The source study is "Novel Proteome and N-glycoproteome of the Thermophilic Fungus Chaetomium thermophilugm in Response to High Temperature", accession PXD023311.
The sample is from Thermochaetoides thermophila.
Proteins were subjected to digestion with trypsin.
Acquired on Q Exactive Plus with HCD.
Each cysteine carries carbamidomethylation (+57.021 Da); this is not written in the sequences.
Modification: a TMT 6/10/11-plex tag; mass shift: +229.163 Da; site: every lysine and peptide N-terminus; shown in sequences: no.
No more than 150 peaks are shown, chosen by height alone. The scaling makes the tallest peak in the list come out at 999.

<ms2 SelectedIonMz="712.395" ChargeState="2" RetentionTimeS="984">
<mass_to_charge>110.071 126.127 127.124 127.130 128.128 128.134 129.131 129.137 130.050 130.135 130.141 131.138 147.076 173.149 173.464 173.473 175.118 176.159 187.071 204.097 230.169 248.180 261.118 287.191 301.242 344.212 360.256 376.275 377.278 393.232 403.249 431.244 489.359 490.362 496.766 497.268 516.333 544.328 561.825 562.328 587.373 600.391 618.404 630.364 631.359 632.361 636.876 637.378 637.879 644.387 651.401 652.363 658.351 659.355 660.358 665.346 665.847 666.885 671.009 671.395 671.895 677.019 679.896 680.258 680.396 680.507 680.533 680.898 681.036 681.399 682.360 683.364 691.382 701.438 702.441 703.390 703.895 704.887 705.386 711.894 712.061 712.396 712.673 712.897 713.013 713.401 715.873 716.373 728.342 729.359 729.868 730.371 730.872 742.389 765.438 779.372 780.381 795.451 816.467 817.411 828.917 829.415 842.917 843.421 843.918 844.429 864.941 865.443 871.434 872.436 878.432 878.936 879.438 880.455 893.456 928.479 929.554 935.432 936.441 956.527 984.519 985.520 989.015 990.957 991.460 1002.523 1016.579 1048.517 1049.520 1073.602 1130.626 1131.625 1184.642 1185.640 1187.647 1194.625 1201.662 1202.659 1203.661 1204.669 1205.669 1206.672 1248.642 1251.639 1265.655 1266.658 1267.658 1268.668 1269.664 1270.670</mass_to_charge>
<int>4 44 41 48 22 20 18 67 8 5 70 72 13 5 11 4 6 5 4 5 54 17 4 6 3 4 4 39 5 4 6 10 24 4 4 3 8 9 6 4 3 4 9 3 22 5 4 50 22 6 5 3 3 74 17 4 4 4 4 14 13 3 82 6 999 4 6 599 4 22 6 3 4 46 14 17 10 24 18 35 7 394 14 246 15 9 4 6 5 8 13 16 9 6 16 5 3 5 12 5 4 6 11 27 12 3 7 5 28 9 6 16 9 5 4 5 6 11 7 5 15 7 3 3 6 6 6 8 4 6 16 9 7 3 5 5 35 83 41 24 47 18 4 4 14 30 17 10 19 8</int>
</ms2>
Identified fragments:
376.275: y1 +K
489.359: y2 +I
618.404: y3 +E
765.438: y4 +M(ox)
880.455: y5 +D
287.191: b1 +G
344.212: b2 +G
431.244: b3 +S
544.328: b4 +L
659.355: b5 +D
935.432: b7 +M(ox)E
1048.517: b8 +I
600.391: y3-H2O
701.438: y4-CH4SO
816.467: y5-CH4SO
929.554: y6-CH4SO
1016.579: y7-CH4SO
1073.602: y8-CH4SO
742.389: b6-CH4SO
871.434: b7-CH4SO
984.519: b8-CH4SO
403.249: a3
516.333: a4
631.359: a5
680.396: precursor-CH4SO^2
703.390: precursor-H2O^2
712.396: precursor^2
230.169: cleaved tag
126.127: reporter ion
127.124: reporter ion
127.130: reporter ion
128.128: reporter ion
128.134: reporter ion
129.131: reporter ion
129.137: reporter ion
130.135: reporter ion
130.141: reporter ion
131.138: reporter ion
377.278: y1+i
490.362: y2+i
632.361: a5+i
660.358: b5+i
680.898: precursor-CH4SO^2+i
681.399: precursor-CH4SO^2+2i
702.441: y4-CH4SO+i
703.895: precursor-H2O^2+i
712.897: precursor^2+i
713.401: precursor^2+2i
872.436: b7-CH4SO+i
936.441: b7+i
985.520: b8-CH4SO+i
1049.520: b8+i
Hits:
- GGSLDM(ox)EIK, probable
Modified residues: oxidation on M6
Explained intensity: 74%
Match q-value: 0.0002
Species: Chaetomium thermophilum
Precursor neutral mass: 1422.775 Da